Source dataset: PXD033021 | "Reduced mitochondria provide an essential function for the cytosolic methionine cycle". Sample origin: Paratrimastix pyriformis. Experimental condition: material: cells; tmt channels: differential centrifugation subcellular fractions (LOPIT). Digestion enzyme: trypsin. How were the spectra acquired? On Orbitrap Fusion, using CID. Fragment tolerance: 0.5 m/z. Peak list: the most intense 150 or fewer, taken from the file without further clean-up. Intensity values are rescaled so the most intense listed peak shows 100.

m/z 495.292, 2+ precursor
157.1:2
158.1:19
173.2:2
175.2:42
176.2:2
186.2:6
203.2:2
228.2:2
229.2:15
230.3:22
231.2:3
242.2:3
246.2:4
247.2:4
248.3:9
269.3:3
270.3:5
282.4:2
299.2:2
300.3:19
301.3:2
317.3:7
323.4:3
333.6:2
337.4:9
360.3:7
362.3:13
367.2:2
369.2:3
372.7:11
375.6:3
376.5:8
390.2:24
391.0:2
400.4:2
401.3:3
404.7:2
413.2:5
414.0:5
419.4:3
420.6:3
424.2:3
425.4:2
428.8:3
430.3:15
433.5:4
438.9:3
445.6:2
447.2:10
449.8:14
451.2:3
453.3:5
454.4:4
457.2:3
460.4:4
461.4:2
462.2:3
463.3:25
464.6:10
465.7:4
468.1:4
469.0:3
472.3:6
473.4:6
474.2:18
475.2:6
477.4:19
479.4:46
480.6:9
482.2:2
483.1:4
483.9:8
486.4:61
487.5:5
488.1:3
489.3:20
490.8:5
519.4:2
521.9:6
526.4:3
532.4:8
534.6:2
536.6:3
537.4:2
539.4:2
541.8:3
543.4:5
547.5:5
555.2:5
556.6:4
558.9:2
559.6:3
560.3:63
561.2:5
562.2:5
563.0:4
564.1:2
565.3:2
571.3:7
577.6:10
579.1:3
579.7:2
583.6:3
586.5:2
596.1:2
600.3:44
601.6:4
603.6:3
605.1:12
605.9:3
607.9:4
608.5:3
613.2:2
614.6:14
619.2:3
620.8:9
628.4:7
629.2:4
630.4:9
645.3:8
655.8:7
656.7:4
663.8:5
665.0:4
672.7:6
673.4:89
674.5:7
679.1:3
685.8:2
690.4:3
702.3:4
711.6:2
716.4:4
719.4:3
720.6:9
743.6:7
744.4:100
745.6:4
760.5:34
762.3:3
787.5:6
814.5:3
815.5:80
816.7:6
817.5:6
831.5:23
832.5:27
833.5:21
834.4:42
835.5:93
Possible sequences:
- [+229.1629]-C[+57.0215]GLIAAR - very high
Modifications: a TMT 6/10/11-plex tag on the N-terminus and carbamidomethylation on C1
Calculated mass: 988.5691 Da
Matched intensity: 40%
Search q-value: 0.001
Source protein: 60S ribosomal protein L8-3 (PAPYR_2809, A0ABQ8UP62)
Taxon: Paratrimastix pyriformis
Observed mass: 988.569 Da
Ion assignments:
y1-NH3	158.1
y1	175.2
y2-NH3	229.2
y2	246.2
a1	362.3
b1	390.2
y4	430.3
b2	447.2
parent-H2O^2	486.4
a3	532.4
y5	543.4
b3	560.3
b3 isotope	561.2
y6	600.3
b4	673.4
b4 isotope	674.5
b5	744.4
b6	815.5
b6 isotope	816.7